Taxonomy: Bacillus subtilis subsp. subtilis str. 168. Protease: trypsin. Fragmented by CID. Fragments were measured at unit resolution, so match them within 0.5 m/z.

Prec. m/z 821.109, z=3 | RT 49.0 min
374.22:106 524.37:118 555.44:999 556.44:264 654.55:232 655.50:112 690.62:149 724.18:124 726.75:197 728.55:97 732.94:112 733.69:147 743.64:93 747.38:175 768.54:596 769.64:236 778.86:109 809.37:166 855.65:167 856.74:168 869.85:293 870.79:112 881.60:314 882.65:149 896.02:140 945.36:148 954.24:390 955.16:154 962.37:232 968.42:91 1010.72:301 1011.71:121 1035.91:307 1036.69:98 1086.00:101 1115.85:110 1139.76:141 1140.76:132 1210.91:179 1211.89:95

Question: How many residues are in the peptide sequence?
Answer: Residue count: 23.

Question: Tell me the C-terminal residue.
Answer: R (arginine).

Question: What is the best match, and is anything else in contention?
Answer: EYVFGKGGGDKLAEELNVPLLGR
Estimated confidence: 0.99

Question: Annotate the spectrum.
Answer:
y5: 555.44
y7: 768.54
b18^2: 954.24
y8: 881.60
y20^2: 1035.91
y9: 1010.72
y17^2: 869.85
y5 13C: 556.44
y7 13C: 769.64
y19^2: 962.37
y6: 654.55
y13^2 or b14^2: 726.75
y11: 1210.91
y8 13C: 882.65
y10: 1139.76
y21^3: 724.18
y9 13C: 1011.71
y6 13C: 655.50
b21^2: 1115.85
y11 13C: 1211.89

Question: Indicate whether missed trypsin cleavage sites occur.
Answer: 2 missed: after K6 and K11.

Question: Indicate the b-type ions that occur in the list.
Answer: b18 and b21.

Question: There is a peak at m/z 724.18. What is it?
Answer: For m/z 724.18, the assignment is y21^3: the last 21 residues (VFGKGGGDKLAEELNVPLLGR), charge 3+.

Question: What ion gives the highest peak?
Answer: The identity of the m/z 555.44 peak is y5: the last 5 residues (PLLGR), charge 1+.